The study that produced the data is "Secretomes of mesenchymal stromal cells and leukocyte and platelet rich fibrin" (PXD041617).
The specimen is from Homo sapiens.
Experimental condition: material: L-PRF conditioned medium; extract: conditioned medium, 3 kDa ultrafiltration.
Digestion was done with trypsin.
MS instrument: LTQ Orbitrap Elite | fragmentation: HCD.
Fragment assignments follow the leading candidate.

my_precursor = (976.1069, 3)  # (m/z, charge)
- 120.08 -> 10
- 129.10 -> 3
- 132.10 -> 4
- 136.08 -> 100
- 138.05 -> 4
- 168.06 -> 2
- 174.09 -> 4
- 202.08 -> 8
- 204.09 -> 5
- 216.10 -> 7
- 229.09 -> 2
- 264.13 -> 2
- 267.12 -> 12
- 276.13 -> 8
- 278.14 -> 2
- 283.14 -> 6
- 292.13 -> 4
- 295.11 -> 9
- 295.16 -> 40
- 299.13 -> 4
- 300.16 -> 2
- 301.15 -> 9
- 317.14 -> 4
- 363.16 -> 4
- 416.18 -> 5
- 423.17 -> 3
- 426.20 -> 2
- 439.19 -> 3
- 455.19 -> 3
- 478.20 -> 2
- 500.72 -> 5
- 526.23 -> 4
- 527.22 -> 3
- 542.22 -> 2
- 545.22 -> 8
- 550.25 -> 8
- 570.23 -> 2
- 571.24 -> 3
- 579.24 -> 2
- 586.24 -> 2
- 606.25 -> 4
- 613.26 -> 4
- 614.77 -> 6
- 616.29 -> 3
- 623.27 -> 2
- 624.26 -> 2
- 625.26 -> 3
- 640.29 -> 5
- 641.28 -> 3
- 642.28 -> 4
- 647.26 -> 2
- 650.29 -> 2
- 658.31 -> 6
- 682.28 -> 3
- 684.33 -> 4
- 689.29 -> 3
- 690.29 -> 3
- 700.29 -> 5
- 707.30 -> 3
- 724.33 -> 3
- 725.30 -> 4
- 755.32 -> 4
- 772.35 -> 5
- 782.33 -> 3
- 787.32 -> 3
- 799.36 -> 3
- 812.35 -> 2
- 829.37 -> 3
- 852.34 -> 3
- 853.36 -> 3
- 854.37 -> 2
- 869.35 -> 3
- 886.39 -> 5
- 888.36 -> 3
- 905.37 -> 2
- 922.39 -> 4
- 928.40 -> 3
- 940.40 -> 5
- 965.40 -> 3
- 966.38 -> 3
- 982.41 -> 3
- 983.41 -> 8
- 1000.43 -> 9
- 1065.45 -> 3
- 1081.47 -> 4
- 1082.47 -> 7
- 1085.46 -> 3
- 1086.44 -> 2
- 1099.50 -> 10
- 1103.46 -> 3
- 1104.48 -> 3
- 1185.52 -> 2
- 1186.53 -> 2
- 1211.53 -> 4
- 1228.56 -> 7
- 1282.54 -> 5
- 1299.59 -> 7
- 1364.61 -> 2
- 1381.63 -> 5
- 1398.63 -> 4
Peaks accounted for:
- 132.10: y1 +L
- 295.16: y2 +Y
- 426.20: y3 +M
- 202.08: b2 +NS
- 301.15: b3 +V
- 416.18: b4 +D
- 545.22: b5 +E
- 658.31: b6 +L
- 772.35: b7 +N
- 886.39: b8 +N
- 1000.43: b9 +N
- 1099.50: b10 +V
- 1228.56: b11 +E
- 1299.59: b12 +A
- 1398.63: b13 +V
- 700.29: y5-NH3
- 283.14: b3-H2O
- 640.29: b6-H2O
- 641.28: b6-NH3
- 755.32: b7-NH3
- 869.35: b8-NH3
- 982.41: b9-H2O
- 983.41: b9-NH3
- 1081.47: b10-H2O
- 1082.47: b10-NH3
- 1211.53: b11-NH3
- 1282.54: b12-NH3
- 1381.63: b13-NH3
- 174.09: a2
- 216.10: int(SQ)
- 229.09: int(NN)
- 264.13: int(QY-CO)
- 267.12: int(YM-CO)
- 276.13: int(FQ)
- 292.13: int(QY)
- 295.11: int(YM)
- 299.13: int(SQT-H2O)
- 300.16: int(VEA)
- 317.14: int(SQT)
- 363.16: int(SFQ)
- 423.17: int(QYM)
- 526.23: int(SFQY)
- 586.24: int(QYMY)
- 120.08: imm. F
- 136.08: imm. Y
Potential peptides: {"NSVDELNNNVEAVSQTSSSSFQYMYL": "secure, 99%"}
Modifications: none | Molecular formula: C124H188N32O48S | Protein's organism: Homo sapiens | Neutral mass: 2925.299 Da | Specificity: one end was not made by the enzyme | Order not shown by the fragments: N1-S2, S14-Y23